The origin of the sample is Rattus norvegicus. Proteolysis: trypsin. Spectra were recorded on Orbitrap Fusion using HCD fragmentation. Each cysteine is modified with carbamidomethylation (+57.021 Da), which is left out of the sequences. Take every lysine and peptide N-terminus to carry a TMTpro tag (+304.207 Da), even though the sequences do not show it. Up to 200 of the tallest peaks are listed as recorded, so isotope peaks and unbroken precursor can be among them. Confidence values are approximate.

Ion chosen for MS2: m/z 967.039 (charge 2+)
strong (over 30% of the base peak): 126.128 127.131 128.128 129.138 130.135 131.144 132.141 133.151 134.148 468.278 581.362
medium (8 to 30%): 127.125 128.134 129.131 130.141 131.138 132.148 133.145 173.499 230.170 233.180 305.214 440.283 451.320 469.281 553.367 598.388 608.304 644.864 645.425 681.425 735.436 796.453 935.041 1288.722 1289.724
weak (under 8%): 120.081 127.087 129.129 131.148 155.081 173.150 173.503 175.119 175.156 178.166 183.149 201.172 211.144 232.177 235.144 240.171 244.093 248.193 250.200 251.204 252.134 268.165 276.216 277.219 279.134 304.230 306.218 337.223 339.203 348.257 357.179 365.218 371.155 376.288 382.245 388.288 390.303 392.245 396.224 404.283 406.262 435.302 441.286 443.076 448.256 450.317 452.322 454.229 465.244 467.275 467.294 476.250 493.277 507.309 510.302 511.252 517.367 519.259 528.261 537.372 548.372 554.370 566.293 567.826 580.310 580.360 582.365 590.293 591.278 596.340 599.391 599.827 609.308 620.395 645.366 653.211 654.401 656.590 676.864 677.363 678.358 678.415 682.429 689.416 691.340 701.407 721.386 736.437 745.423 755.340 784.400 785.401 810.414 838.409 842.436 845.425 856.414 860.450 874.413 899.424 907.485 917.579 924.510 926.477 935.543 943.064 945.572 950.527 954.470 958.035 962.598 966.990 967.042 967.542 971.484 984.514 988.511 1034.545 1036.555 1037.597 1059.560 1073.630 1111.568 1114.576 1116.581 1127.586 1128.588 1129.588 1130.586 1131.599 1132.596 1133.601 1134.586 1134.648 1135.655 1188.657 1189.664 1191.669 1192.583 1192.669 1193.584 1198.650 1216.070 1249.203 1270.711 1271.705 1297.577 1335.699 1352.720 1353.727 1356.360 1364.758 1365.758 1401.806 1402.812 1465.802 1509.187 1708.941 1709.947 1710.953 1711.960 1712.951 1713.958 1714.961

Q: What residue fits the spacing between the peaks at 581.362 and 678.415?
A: The separation is 97.053, consistent with proline (P) at residue mass 97.053.

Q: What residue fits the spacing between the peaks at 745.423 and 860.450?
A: Taking the difference yields 115.027, in agreement with aspartate (D), residue mass 115.027.

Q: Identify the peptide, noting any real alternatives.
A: YLPGPLQDM[Oxidation]FK 99%

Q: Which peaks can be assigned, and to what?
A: y(1) +K = 451.320, y(2) +F = 598.388, y(3) +M[Oxidation] = 745.423, y(4) +D = 860.450, y(5) +Q = 988.511, y(7) +PL = 1198.650, y(7)++ = 599.827, y(9) +PG = 1352.720, y(9)++ = 676.864, y(10) +L = 1465.802, b(1) +Y = 468.278, b(2) +L = 581.362, b(3) +P = 678.415, b(4) +G = 735.436, b(6) +PL = 945.572, b(7) +Q = 1073.630, b(8) +D = 1188.657, b(9) +M[Oxidation] = 1335.699, y(3)-CH4SO = 681.425, y(4)-CH4SO = 796.453, y(4)-H2O = 842.436, y(5)-CH4SO = 924.510, y(5)-NH3 = 971.484, y(6)-CH4SO = 1037.597, y(7)-CH4SO = 1134.648, y(7)-CH4SO++ = 567.826, y(8)-CH4SO = 1191.669, y(9)-CH4SO = 1288.722, y(9)-CH4SO++ = 644.864, y(10)-CH4SO = 1401.806, a(1) = 440.283, a(2) = 553.367, a(6) = 917.579, p-CH4SO++ = 935.041, p-H2O++ = 958.035, p++ = 967.042, int PG-CO = 127.087, int PG = 155.081, int LP-CO = 183.149, int LP = 211.144, int QD = 244.093, int PGP = 252.134, int LPG = 268.165, int PLQ = 339.203, int LQD = 357.179, int LPGP = 365.218, int GPLQ = 396.224, int PLQD = 454.229, int PGPLQ = 493.277, int PGPLQD = 608.304, immonium F = 120.081, intact tag = 305.214, reporter = 126.128, reporter = 127.125, reporter = 127.131, reporter = 128.128, reporter = 128.134, reporter = 129.129, reporter = 129.131, reporter = 129.138, reporter = 130.135, reporter = 130.141, reporter = 131.138, reporter = 131.144, reporter = 131.148, reporter = 132.141, reporter = 132.148, reporter = 133.145, reporter = 133.151, reporter = 134.148, intact tag isotope = 306.218, a(1) isotope = 441.286, y(1) isotope = 452.322, b(1) isotope = 469.281, a(2) isotope = 554.370, b(2) isotope = 582.365, y(2) isotope = 599.391, int PGPLQD isotope = 609.308, y(9)-CH4SO++ isotope = 645.366, y(9)++ isotope = 677.363, y(3)-CH4SO isotope = 682.429, b(4) isotope = 736.437, p-CH4SO++ isotope = 935.543, p++ isotope = 967.542, y(7)-CH4SO isotope = 1135.655, b(8) isotope = 1189.664, y(8)-CH4SO isotope = 1192.669, y(9)-CH4SO isotope = 1289.724, y(9) isotope = 1353.727, y(10)-CH4SO isotope = 1402.812